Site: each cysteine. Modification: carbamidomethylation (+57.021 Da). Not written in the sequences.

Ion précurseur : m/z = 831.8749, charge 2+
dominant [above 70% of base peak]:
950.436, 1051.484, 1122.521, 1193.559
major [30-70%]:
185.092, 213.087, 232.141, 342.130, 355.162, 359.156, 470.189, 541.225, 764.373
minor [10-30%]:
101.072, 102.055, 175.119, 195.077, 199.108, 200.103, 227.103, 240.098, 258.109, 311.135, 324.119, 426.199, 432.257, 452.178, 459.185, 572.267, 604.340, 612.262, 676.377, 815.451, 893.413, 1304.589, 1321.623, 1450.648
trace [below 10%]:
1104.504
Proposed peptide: DPEQAATGECTATVGR
Confidence: very high, 99%
Modified residues: only the fixed ones; Theoretical neutral mass: 1661.7315 Da; Precursor error: +2.2 ppm; Intensity explained: 93%; Bonds covered: 12 of 15; From protein: Thiol proteinase inhibitor (KNG1, A0A5F5PUE2); Protein positions: 97-112; Precursor neutral mass: 1661.735 Da; Residues whose order the peaks leave open: D1-P2, T11-A12, T13-V14
Labelled peaks: 101.07 (imm. Q) | 102.06 (imm. E) | 175.12 (y(1)) | 185.09 (a(2)) | 195.08 (b(2)-H2O) | 199.11 (int. PE-CO) | 200.10 (int. QA) | 213.09 (b(2)) | 227.10 (int. PE) | 232.14 (y(2)) | 240.10 (int. EQ-H2O) | 258.11 (int. EQ) | 324.12 (b(3)-H2O) | 342.13 (b(3)) | 355.16 (int. PEQ) | 359.16 (int. ATGE) | 426.20 (int. PEQA) | 432.26 (y(4)) | 452.18 (b(4)-H2O) | 470.19 (b(4)) | 541.23 (b(5)) | 604.34 (y(6)) | 612.26 (b(6)) | 764.37 (y(7)) | 893.41 (y(8)) | 950.44 (y(9)) | 1051.48 (y(10)) | 1104.50 (y(11)-H2O) | 1122.52 (y(11)) | 1193.56 (y(12)) | 1304.59 (y(13)-NH3) | 1321.62 (y(13)) | 1450.65 (y(14))

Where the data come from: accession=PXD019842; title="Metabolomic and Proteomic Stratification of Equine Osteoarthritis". Origin (species): Equus caballus. The sample: material: synovial fluid; extract: ProteoMiner depleted. The peptides come from proteins digested with trypsin. Recorded on Q Exactive.